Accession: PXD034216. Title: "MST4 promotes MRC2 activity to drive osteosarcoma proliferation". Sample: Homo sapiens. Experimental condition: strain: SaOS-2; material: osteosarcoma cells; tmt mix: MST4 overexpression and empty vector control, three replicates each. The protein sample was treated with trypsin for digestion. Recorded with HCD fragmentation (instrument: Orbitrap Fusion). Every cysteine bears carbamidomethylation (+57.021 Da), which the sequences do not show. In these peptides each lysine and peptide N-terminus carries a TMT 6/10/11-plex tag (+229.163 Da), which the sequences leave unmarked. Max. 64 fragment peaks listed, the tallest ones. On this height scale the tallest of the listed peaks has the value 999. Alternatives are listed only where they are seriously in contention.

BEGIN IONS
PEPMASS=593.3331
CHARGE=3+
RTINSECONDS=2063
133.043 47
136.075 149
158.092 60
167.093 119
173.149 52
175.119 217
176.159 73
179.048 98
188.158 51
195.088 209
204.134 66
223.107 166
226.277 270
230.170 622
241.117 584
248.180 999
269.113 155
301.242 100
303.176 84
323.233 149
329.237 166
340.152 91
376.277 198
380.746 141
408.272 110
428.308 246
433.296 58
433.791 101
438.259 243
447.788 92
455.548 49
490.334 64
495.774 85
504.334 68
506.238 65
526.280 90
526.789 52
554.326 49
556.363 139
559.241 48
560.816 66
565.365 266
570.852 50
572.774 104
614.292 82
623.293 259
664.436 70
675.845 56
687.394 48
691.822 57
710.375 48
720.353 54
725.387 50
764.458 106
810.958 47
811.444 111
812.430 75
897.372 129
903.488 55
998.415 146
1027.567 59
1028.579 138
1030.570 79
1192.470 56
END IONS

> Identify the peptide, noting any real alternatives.
VVQMTN[Deamidated]DDIKR
How sure: 0.99

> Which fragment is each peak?
158.09: y1-NH3
175.12: y1
230.17: cleaved tag
301.24: a1
323.23: y3^2
329.24: b1
380.75: y4^2
428.31: b2
438.26: y5^2
495.77: y6^2
556.36: b3
675.85: y9^2
725.39: y10^2
903.49: b6

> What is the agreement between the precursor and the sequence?
The calculated value is m/z 593.3343, and the resulting error is -2.0 ppm.

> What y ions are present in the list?
y1, y3, y4, y5, y6, y9 and y10.